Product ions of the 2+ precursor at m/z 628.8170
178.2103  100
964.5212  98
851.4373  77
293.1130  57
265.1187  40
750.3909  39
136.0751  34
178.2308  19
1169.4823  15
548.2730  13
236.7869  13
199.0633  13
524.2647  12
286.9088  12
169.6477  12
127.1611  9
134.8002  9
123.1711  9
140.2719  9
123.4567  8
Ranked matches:
* YELTGK(+114.04)FER (confidence 0.90)
PTMs: a diglycine remnant of ubiquitin on K6
Molecular formula: C56H85N15O18
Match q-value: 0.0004
Measured neutral mass: 1255.619 Da
Fragment ions:
178.2103  100 ?
964.5212  98 y7
851.4373  77 y6
293.1130  57 b2
265.1187  40 a2
750.3909  39 y5
136.0751  34 immonium Y
178.2308  19 ?
1169.4823  15 ?
548.2730  13 ?
236.7869  13 ?
199.0633  13 ?
524.2647  12 ?
286.9088  12 ?
169.6477  12 ?
127.1611  9 ?
134.8002  9 ?
123.1711  9 ?
140.2719  9 ?
123.4567  8 ?

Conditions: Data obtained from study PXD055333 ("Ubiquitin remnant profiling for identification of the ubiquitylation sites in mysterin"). In terms of species, the sample is from Homo sapiens. The sample: strain: HEK293T; material: cells; extract: K-ε-GG ubiquitin remnant peptide enrichment. Proteolysis was carried out with trypsin. Instrument used: Orbitrap Fusion Lumos. Fragmentation used: HCD.